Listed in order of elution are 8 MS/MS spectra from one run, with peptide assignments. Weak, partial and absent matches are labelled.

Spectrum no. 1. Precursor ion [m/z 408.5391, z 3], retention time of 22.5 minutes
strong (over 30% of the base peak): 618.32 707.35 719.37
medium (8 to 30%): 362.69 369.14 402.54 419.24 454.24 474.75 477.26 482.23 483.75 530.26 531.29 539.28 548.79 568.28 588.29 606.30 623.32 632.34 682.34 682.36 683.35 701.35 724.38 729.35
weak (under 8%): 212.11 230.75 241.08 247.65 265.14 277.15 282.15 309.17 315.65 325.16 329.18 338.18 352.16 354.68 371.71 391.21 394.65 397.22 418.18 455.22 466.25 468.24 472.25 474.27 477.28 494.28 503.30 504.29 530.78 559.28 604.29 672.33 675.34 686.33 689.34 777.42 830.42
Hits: {"QEEITEYRR": 0.99}
Labelled peaks: 241.08 [b2-NH3] | 247.65 [y3^2] | 362.69 [y5^2] | 369.14 [b3-H2O] | 402.54 [precursor-H2O^3] | 419.24 [y6^2] | 474.75 [y7-H2O^2] | 477.26 [y3-NH3] | 482.23 [b4-H2O] | 483.75 [y7^2] | 494.28 [y3] | 539.28 [y8-H2O^2] | 606.30 [y4-NH3] | 623.32 [y4] | 707.35 [y5-NH3] | 724.38 [y5]

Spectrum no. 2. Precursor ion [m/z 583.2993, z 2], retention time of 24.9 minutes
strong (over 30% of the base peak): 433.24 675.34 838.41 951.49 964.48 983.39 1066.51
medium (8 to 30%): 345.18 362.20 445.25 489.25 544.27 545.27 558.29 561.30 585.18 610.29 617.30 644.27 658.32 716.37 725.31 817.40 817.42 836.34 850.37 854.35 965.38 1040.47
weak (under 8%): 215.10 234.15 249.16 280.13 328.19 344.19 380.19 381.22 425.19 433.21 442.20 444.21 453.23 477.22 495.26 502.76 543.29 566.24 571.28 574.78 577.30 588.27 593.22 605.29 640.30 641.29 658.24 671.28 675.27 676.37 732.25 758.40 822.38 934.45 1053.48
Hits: {"VDLYNQAQSK": 0.99}
Labelled peaks: 215.10 [b2] | 234.15 [y2] | 328.19 [b3] | 344.19 [y3-H2O] | 345.18 [y3-NH3] | 362.20 [y3] | 433.24 [y4] | 442.20 [int. NQAQ] | 543.29 [y5-H2O] | 544.27 [y5-NH3] | 561.30 [y5] | 574.78 [precursor-NH3^2] | 577.30 [a5] | 588.27 [b5-NH3] | 605.29 [b5] | 658.32 [y6-NH3] | 675.34 [y6] | 838.41 [y7] | 934.45 [y8-NH3] | 951.49 [y8] | 1066.51 [y9]

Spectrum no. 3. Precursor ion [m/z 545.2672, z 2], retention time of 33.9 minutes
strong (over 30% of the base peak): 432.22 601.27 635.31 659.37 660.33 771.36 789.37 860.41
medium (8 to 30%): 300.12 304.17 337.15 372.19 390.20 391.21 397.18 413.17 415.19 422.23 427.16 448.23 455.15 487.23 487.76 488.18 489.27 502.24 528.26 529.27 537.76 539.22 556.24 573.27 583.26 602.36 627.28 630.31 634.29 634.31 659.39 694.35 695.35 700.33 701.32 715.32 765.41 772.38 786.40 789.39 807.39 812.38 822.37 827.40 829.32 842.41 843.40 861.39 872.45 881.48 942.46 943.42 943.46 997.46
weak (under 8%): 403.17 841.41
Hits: {"DMT[Dehydrated]TGIVENK": 0.40, "DMTT[Dehydrated]GIVENK": 0.40, "D[Dehydrated]MTTGIVENK": 0.05}
The site of the modification is ambiguous.
Labelled peaks for the first candidate: 372.19 [y3-H2O] | 390.20 [y3] | 422.23 [y8^2] | 487.76 [y9^2] | 488.18 [b5] | 489.27 [y4] | 583.26 [b6-H2O] | 601.27 [b6] | 602.36 [y5] | 659.37 [y6] | 700.33 [b7] | 943.42 [b9]

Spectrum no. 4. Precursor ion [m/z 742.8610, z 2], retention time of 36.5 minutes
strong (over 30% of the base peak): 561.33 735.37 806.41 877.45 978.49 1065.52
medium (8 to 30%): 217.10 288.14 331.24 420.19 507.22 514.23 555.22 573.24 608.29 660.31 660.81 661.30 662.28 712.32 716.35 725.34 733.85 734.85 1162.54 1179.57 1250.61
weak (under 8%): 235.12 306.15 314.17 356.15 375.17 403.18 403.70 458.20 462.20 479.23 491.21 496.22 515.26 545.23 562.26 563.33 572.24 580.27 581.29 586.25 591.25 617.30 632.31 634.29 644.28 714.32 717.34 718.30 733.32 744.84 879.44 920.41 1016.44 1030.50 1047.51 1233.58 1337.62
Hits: {"FSANSTAAC[Propionamide]TELAK": 0.99}
Labelled peaks: 217.10 [b2-H2O] | 288.14 [b3-H2O] | 306.15 [b3] | 314.17 [int. ELA] | 331.24 [y3] | 403.70 [y7^2] | 420.19 [b4] | 507.22 [b5] | 561.33 [y5] | 581.29 [y11-H2O^2] | 591.25 [b6-NH3] | 617.30 [y12-NH3^2] | 660.31 [y13-H2O^2] | 660.81 [y13-NH3^2] | 661.30 [b7-H2O] | 662.28 [b7-NH3] | 733.32 [b8-NH3] | 733.85 [precursor-H2O^2] | 735.37 [y6] | 806.41 [y7] | 877.45 [y8] | 978.49 [y9] | 1047.51 [y10-H2O] | 1065.52 [y10] | 1162.54 [y11-NH3] | 1179.57 [y11] | 1233.58 [y12-NH3] | 1250.61 [y12] | 1337.62 [y13]

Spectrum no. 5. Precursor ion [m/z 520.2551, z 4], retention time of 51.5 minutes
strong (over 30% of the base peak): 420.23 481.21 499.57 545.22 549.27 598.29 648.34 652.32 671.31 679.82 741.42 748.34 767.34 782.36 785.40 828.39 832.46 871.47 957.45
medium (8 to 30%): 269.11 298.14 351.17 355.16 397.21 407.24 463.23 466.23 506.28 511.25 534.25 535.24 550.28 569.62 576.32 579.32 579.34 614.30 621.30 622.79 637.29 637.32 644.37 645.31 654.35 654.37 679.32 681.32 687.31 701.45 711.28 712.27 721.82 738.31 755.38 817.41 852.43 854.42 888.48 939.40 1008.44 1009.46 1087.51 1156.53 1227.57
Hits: {"N[Deamidated]GLSPLHMAAQGDHVEC[Propionamide]VK": 0.60, "NGLSPLHMAAQGDHVEC[Propionamide]VK as its M+1 isotope": 0.30}
A deamidated peptide is hard to tell from a heavier isotope of the unmodified one.
Labelled peaks for the first candidate: 355.16 [b4-H2O] | 420.23 [y3] | 534.25 [y9-H2O^2] | 549.27 [y4] | 550.28 [int. PLHMA] | 598.29 [y16^3] | 614.30 [y11^2] | 648.34 [y5] | 671.31 [y12-NH3^2] | 679.82 [y12^2] | 748.34 [y13^2] | 785.40 [y6] | 957.45 [y8] | 1156.53 [y10] | 1227.57 [y11]

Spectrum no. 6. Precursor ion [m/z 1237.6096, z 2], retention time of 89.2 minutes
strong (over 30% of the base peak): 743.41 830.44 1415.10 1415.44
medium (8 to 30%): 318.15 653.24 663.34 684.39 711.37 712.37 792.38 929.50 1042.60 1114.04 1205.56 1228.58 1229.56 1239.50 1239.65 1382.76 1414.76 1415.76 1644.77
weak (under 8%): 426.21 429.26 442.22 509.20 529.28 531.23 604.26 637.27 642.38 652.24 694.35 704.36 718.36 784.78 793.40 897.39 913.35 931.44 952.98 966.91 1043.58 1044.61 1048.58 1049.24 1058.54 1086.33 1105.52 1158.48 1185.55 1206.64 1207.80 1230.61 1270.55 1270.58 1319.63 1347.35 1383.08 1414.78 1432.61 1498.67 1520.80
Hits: {"TFC[Propionamide]FTNN[Deamidated]GQALYLVSPTEIQR": 0.40, "TFC[Propionamide]FTN[Deamidated]NGQALYLVSPTEIQR": 0.10}
The site of the modification is ambiguous.
Labelled peaks for the first candidate: 743.41 [y6] | 830.44 [y7] | 929.50 [y8] | 952.98 [y17^2] | 1042.60 [y9] | 1228.58 [precursor-H2O^2] | 1432.61 [b12] | 1644.77 [b14]

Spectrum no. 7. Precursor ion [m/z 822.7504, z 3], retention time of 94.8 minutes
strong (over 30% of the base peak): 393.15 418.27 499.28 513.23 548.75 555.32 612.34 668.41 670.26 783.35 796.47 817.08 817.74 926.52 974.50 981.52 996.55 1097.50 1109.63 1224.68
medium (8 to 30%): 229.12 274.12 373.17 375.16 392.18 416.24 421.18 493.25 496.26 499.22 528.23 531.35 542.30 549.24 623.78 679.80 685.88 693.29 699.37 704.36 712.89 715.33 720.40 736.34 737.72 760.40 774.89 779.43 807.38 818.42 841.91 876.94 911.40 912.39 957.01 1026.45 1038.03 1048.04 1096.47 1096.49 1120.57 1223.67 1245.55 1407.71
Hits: {"SN[Ammonia-loss]AHYNLQNAFNLAEQHLGLTK": 0.65}
Labelled peaks: 392.18 [b7^2] | 393.15 [b4] | 418.27 [y4] | 513.23 [b9^2] | 531.35 [y5] | 548.75 [b10^2] | 555.32 [y10^2] | 612.34 [y11^2] | 668.41 [y6] | 670.26 [b6] | 685.88 [y12^2] | 737.72 [y19^3] | 783.35 [b7] | 796.47 [y7] | 817.08 [precursor-NH3^3] | 911.40 [b8] | 996.55 [y9] | 1096.49 [b10] | 1097.50 [b10 iso1] | 1109.63 [y10] | 1223.67 [y11] | 1224.68 [y11 iso1]

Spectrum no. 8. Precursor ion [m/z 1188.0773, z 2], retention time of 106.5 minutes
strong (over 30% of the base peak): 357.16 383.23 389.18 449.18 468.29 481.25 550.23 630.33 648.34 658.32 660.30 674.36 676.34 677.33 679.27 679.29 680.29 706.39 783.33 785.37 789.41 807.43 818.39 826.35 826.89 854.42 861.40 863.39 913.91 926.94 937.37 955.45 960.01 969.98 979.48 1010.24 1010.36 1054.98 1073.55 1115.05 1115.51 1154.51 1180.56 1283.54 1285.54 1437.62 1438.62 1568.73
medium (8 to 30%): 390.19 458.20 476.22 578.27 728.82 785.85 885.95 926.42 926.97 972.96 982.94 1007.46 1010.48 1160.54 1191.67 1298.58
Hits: {"FDWTFEQTVETAITC[Propionamide]LSTVL": 0.90}
Labelled peaks: 449.18 [b3] | 476.22 [int. TC[Propionamide]LS] | 550.23 [b4] | 679.29 [b5-H2O] | 706.39 [y6] | 789.41 [y7-H2O] | 807.43 [y7] | 826.35 [b6] | 937.37 [b7-NH3] | 1154.51 [b9] | 1283.54 [b10] | 1437.62 [b12-H2O] | 1438.62 [b12-NH3] | 1568.73 [b13]

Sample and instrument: Derived from Homo sapiens. Experimental condition: material: cerebral cortex; clinical group: Alzheimer disease; extract: sarkosyl-insoluble fraction. Proteins were cut into peptides with trypsin. The instrument used was timsTOF Pro.